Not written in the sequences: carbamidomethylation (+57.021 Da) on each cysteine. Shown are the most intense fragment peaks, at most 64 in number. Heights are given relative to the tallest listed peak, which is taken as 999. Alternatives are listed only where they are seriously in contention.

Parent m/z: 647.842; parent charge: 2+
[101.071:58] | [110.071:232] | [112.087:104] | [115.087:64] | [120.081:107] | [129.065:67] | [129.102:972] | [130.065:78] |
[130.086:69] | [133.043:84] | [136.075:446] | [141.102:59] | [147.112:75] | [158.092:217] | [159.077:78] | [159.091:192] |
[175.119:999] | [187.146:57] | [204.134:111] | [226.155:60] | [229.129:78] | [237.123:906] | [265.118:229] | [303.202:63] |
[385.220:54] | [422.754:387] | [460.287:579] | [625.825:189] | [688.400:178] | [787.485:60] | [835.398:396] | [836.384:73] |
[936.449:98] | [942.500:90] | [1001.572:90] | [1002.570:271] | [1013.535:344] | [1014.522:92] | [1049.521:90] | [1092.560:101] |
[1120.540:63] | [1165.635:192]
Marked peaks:
175.12 → y1 +R
460.29 → y4 +TLA
688.40 → y6 +LD
422.75 → y7^2 +R
265.12 → b2 +TY
835.40 → b7
936.45 → b8 +T
1049.52 → b9 +L
158.09 → y1-NH3
229.13 → y2-NH3
942.50 → y8-NH3
1013.54 → y9-NH3
237.12 → a2
385.22 → DRL internal
112.09 → imm. R-NH3
136.08 → imm. Y
Best candidate: TYADRLDTLAR
Estimated confidence: firm, 99%
Modifications: none
Elemental formula: C55H91N17O19
Theoretical neutral mass: 1293.6677 Da
Cleavages seen: 7 of 10
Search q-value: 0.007
Measured neutral mass: 1293.669 Da

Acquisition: Source organism: Hyphomicrobium sp. MC8b. Sample conditions: strain: MC8b; material: cells; medium: mineral minimal medium; time: exponential phase; genome: PRJEB40967. The peptides come from proteins digested with trypsin. The instrument in this experiment was Q Exactive HF.